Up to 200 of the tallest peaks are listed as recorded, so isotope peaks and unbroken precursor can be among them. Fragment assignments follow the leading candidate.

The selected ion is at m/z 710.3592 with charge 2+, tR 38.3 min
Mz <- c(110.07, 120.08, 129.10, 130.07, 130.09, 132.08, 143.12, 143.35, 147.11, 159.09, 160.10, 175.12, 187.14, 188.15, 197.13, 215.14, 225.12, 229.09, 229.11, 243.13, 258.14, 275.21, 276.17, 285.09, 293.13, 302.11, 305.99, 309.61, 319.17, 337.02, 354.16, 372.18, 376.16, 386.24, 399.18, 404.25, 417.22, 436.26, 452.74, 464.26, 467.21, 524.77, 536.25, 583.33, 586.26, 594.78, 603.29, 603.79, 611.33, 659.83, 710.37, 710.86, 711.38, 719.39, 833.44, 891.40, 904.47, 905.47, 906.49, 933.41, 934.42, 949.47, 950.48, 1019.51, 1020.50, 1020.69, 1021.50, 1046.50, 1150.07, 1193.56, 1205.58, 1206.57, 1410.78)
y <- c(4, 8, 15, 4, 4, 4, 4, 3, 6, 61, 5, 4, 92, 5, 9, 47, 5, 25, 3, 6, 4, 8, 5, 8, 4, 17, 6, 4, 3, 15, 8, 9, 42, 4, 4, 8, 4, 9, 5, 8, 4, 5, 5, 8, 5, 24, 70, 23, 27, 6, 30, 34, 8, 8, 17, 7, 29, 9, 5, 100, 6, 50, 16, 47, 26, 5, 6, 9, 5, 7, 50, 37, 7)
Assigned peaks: 129.10 y1-H2O, 130.09 y1-NH3, 147.11 y1, 159.09 W immonium, 160.10 W immonium isotope, 187.14 a2, 188.15 a2 isotope, 197.13 b2-H2O, 215.14 b2, 258.14 internal EK, 275.21 y2, 302.11 internal WD, 386.24 y3-H2O, 404.25 y3, 417.22 y7²⁺, 452.74 y8²⁺, 594.78 y10-NH3²⁺, 603.29 y10²⁺, 603.79 y10²⁺ isotope, 659.83 y11²⁺, 719.39 y6, 833.44 y7, 904.47 y8, 905.47 y8 isotope, 1019.51 y9, 1020.50 y9 isotope, 1021.50 y9 2nd isotope, 1205.58 y10
Candidate: TLWDANSEVEKK 0.99
Mods: none
Calculated mass: 1418.7042 Da
Precursor error: -0.2 ppm
Explained intensity: 51%
Protein match: WD repeat-containing protein 53 (WDR53, Q7Z5U6)
Order not fixed by the main ion series: S7-V9

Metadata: Sample from Homo sapiens. Acquired with HCD fragmentation.